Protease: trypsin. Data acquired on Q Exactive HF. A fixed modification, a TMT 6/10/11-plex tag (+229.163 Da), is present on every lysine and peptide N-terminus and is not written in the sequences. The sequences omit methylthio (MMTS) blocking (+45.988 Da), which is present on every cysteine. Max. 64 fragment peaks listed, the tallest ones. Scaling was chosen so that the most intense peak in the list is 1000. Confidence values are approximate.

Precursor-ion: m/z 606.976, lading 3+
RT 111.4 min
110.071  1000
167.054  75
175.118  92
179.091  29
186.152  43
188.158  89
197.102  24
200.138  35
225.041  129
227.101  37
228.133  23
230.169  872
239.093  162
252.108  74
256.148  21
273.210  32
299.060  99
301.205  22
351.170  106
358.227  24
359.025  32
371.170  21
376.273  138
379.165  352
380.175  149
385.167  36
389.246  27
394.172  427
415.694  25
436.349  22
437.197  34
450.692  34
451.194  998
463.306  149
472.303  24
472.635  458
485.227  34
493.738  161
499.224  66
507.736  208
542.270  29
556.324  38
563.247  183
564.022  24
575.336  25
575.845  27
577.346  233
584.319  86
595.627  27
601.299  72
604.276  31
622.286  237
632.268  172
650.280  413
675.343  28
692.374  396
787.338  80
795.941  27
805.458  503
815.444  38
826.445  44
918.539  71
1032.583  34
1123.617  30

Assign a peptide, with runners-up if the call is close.
1) CPSSHNILDNSK | confident

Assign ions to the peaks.
376.273: y1 | 463.306: y2 | 577.346: y3 | 692.374: y4 | 805.458: y5 | 918.539: y6 | 1032.583: y7 | 379.165: b1 | 563.247: b3 | 650.280: b4 | 787.338: b5 | 394.172: b5(2+) | 451.194: b6(2+) | 507.736: b7(2+) | 675.343: y4-NH3 | 632.268: b4-H2O | 385.167: b5-H2O(2+) | 499.224: b7-NH3(2+) | 351.170: a1 | 622.286: a4 | 601.299: precursor-NH3(3+) | 200.138: internal NI-CO | 228.133: internal NI | 252.108: internal HN | 110.071: Imm-H | 230.169: whole tag

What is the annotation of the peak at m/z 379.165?
m/z 379.165 is labelled b1, which refers to the first residue (C), charge 1+.

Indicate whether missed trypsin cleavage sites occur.
No.